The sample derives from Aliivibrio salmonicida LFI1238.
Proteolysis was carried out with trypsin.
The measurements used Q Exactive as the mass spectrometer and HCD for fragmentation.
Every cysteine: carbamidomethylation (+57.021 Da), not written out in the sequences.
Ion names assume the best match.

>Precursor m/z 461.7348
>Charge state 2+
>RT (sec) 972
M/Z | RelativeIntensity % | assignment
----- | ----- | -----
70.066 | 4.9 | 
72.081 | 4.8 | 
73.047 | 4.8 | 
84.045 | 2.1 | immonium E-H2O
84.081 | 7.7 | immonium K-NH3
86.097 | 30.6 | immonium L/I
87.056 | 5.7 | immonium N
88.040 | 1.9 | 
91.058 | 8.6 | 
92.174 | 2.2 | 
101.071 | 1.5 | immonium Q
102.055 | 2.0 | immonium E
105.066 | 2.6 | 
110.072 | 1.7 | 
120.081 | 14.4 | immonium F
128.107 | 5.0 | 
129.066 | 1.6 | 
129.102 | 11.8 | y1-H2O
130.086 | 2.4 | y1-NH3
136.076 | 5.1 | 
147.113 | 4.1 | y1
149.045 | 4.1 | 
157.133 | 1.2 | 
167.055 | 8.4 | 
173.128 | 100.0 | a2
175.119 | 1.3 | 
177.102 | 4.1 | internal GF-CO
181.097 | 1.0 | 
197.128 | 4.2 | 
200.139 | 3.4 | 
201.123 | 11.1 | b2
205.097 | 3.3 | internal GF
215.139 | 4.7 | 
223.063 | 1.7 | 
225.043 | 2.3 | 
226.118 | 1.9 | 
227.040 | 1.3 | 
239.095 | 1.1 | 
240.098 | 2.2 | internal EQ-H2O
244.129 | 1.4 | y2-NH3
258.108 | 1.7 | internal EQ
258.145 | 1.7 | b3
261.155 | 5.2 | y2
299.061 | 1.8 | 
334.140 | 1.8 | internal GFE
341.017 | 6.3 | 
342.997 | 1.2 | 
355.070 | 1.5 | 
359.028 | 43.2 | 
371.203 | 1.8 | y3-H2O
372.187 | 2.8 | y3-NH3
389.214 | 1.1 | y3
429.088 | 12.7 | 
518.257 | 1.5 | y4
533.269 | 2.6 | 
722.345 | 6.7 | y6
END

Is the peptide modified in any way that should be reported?
No, there is none to report.

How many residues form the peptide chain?
It has 8 residues.

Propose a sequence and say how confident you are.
{"SIGFEQNK": "99%"}

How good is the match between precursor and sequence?
Expected m/z 461.7351; deviation -0.6 ppm.